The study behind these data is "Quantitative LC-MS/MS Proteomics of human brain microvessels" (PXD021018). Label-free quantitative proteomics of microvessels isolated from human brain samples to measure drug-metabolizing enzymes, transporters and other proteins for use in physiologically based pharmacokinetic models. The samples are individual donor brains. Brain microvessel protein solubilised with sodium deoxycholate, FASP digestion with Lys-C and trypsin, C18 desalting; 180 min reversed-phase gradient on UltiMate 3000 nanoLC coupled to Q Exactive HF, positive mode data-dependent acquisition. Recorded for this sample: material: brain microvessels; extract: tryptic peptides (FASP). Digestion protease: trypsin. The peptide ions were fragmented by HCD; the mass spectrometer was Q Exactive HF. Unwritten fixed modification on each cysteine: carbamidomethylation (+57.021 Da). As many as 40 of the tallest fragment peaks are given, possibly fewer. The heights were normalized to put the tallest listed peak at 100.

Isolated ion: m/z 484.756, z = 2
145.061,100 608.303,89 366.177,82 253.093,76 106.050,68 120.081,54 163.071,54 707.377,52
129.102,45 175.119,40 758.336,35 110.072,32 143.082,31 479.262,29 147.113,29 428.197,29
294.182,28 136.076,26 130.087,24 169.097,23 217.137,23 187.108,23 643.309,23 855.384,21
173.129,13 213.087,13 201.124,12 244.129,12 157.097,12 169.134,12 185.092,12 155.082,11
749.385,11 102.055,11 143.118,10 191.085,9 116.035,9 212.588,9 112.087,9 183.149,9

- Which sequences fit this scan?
  DHIIEVVGS (99%)

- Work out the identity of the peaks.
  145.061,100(y2-H2O) 608.303,89(b5) 366.177,82(b3) 253.093,76(b2) 106.050,68(y1) 120.081,54(?) 163.071,54(y2) 707.377,52(b6)
129.102,45(internal VG-CO) 175.119,40(?) 758.336,35(?) 110.072,32(Imm-H) 143.082,31(?) 479.262,29(b4) 147.113,29(?) 428.197,29(?)
294.182,28(?) 136.076,26(?) 130.087,24(?) 169.097,23(?) 217.137,23(?) 187.108,23(?) 643.309,23(?) 855.384,21(?)
173.129,13(?) 213.087,13(?) 201.124,12(?) 244.129,12(y3-H2O) 157.097,12(internal VG) 169.134,12(?) 185.092,12(?) 155.082,11(?)
749.385,11(?) 102.055,11(Imm-E) 143.118,10(?) 191.085,9(?) 116.035,9(?) 212.588,9(?) 112.087,9(?) 183.149,9(?)

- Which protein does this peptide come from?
  Synapsin-1 (SYN1, P17600), residues 382 to 390.

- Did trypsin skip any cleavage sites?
  None were missed.